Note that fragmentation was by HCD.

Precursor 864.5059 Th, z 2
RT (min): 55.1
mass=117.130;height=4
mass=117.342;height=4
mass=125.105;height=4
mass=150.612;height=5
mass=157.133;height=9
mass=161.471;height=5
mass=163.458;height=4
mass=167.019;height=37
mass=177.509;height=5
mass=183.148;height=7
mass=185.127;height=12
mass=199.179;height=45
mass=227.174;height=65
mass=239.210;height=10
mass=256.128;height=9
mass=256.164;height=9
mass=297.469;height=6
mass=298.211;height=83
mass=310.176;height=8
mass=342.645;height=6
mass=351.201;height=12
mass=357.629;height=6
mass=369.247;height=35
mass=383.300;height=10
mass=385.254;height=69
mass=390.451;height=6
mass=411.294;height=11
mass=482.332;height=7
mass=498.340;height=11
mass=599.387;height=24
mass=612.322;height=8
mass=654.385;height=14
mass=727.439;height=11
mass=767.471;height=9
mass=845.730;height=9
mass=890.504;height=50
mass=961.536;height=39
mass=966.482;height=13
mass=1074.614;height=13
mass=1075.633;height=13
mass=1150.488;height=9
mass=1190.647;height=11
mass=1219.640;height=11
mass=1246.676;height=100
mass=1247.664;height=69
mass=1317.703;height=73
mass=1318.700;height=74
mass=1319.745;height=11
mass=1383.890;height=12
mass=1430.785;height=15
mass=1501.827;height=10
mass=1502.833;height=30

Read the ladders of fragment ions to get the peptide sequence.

Neutral mass 1726.997 Da (precursor m/z 864.5059, 2+).

Series: y; read from: C-terminus; start: water plus a proton (19.018):
y? 385.254: +366.236 = a stretch of undetermined residues
y? 498.340: +113.086 = L/I
y? 599.387: +101.047 = T
y? 727.439: +128.052 = Q
y? 890.504: +163.065 = Y
y? 961.536: +71.032 = A
y? 1074.614: +113.078 = L/I
y? 1246.676: +172.062 = possibly D + G (order not shown)
y? 1317.703: +71.027 = A
y? 1430.785: +113.082 = L/I
y? 1501.827: +71.042 = A
Mass difference, last y ion to MH+: 226.18 = a gap consistent with L/I + L/I

b ions read from the N-terminal end; the starting point is a proton (1.007):
b2 227.174: +226.167 = a gap consistent with L/I + L/I
b3 298.211: +71.037 = A
b4 411.294: +113.083 = L/I
b5 482.332: +71.038 = A
b7 654.385: +172.053 = possibly D + G (order not shown)
b8 767.471: +113.086 = L/I

Reading, N- to C-terminus: (226.167 Da)ALA(172.053 Da)LAYQTL(366.236 Da) (unresolved stretches are given as masses). Each L may be isoleucine.

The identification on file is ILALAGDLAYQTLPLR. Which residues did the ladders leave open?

226.167: IL, 226.168 by calculation
172.053: GD, 172.048 by calculation
366.236: PLR, 366.238 by calculation
Peptide mass: 1726.998 Da (calculated).

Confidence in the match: near certain
What each peak is: {"385.254": "y3", "498.340": "y4", "599.387": "y5", "727.439": "y6", "890.504": "y7", "961.536": "y8", "1074.614": "y9", "1246.676": "y11", "1317.703": "y12", "1430.785": "y13", "1501.827": "y14", "227.174": "b2", "298.211": "b3", "411.294": "b4", "482.332": "b5", "654.385": "b7", "767.471": "b8", "199.179": "a2", "383.300": "a4", "157.133": "internal LA-CO", "185.127": "internal LA", "256.164": "internal ALA", "369.247": "internal LALA", "1318.700": "y12 M+1"}